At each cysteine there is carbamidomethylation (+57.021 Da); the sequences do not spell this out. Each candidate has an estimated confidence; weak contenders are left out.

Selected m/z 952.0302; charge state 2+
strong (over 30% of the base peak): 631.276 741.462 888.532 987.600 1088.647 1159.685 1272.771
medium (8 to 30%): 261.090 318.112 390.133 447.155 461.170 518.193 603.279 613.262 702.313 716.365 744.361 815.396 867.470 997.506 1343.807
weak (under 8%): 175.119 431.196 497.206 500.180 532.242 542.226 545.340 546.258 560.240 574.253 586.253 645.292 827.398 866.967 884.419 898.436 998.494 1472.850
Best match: IGPM(+31.99)EAIATVFPVTGLVR, probability 90%
Calculated mass: 1902.0285 Da | Precursor mass error: +9.1 ppm | Intensity explained: 91% | Backbone bonds with an ion: 11 of 17 | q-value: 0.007 | Protein match: 5'-3' exoribonuclease 1 (XRN1, P22147) | Location: 861-878 | Species: Saccharomyces cerevisiae
Annotated peaks: 175.119: y1, 545.340: y5, 741.462: y7, 888.532: y8, 987.600: y9, 1088.647: y10, 1159.685: y11, 1272.771: y12, 1343.807: y13, 1472.850: y14, 866.967: y16²⁺, 431.196: b4, 560.240: b5, 631.276: b6, 744.361: b7, 815.396: b8, 542.226: b5-H2O, 613.262: b6-H2O, 898.436: b9-H2O, 997.506: b10-H2O, 532.242: a5, 603.279: a6, 716.365: a7, 261.090: int(PM(+31.99)), 318.112: int(GPM(+31.99)), 390.133: int(PM(+31.99)E), 447.155: int(GPM(+31.99)E), 461.170: int(PM(+31.99)EA), 574.253: int(PM(+31.99)EAI), 645.292: int(PM(+31.99)EAIA), 867.470: y16²⁺+i

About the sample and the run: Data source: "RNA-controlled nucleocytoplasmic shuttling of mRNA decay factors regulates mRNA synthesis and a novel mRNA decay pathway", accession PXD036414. Taxonomy: Saccharomyces cerevisiae. The sample: treatment: anti-FLAG pull-down (bait Xrn1-FLAG); extract: SDS-PAGE in-gel tryptic digest. Digestion was done with trypsin. Note that the data were acquired on Q Exactive with HCD fragmentation.